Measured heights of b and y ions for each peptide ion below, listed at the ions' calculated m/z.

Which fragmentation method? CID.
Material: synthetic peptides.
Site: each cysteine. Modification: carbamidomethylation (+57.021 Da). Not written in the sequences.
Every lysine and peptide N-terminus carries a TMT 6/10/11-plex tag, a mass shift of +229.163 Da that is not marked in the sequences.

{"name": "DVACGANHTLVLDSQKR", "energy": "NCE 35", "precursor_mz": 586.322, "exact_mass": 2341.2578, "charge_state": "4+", "mz": [345.197, 374.237, 431.751, 444.266, 488.293, 513.965, 515.303, 532.377, 537.827, 556.651, 578.274, 594.369, 609.995, 634.816, 644.893, 675.333, 684.351, 713.422, 723.389, 732.355, 798.406, 803.392, 805.962, 834.473, 917.435], "intensity": [20, 999, 10, 30, 30, 50, 80, 10, 130, 40, 969, 240, 10, 60, 490, 50, 80, 150, 80, 70, 460, 70, 20, 20, 80], "assignment": ["b1", "y4²⁺", "y5²⁺", "b2", "y6²⁺", "y11³⁺", "b3", "y2", "y7²⁺", "y13³⁺", "b9²⁺", "y8²⁺", "y14³⁺", "b10²⁺", "y9²⁺", "b4", "b11²⁺", "y10²⁺", "b16³⁺", "b5", "b13²⁺", "b6", "y12²⁺", "y13²⁺", "b7"]}

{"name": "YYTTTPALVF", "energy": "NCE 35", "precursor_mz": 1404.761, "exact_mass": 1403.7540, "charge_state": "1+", "mz": [546.329, 556.297, 657.345, 758.392, 849.472, 859.440, 1012.535, 1027.530, 1140.614, 1239.682], "intensity": [10, 70, 90, 160, 30, 569, 10, 220, 619, 999], "assignment": ["y5", "b2", "b3", "b4", "y8", "b5", "y9", "b7", "b8", "b9"]}

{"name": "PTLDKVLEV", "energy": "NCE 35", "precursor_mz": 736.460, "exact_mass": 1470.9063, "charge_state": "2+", "mz": [428.271, 507.323, 541.355, 556.858, 613.400, 656.382, 677.921, 816.539, 931.566, 1013.640, 1044.650, 1112.708, 1145.698, 1225.792], "intensity": [40, 190, 50, 240, 619, 430, 999, 370, 80, 10, 40, 10, 30, 10], "assignment": ["b2", "b5²⁺", "b3", "b6²⁺", "b7²⁺", "b4", "b8²⁺", "y5", "y6", "b5", "y7", "b6", "y8", "b7"]}

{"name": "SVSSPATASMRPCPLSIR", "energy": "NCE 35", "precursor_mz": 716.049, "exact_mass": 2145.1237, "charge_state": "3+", "mz": [317.202, 375.235, 416.271, 421.731, 503.303, 565.302, 585.372, 590.335, 608.818, 644.337, 652.845, 687.387, 694.860, 701.372, 730.379, 745.403, 758.425, 778.905, 781.387, 822.421, 829.913, 842.455, 859.472, 865.937, 886.455, 915.472, 929.971, 930.509, 986.513, 998.556, 1017.541, 1287.666], "intensity": [91, 30, 121, 91, 151, 61, 182, 303, 61, 151, 272, 91, 999, 515, 30, 61, 212, 212, 242, 182, 121, 848, 121, 454, 394, 484, 454, 575, 636, 30, 61, 30], "assignment": ["b1", "y3", "b2", "y7²⁺", "b3", "y9²⁺", "y5", "b4", "y10²⁺", "y11²⁺", "b11²⁺", "b5", "y12²⁺", "b12²⁺", "y13²⁺", "y6", "b6", "y14²⁺", "b13²⁺", "y15²⁺", "b14²⁺", "y7", "b7", "y16²⁺", "b15²⁺", "y17²⁺", "b16²⁺", "b8", "b17²⁺", "y8", "b9", "y11"]}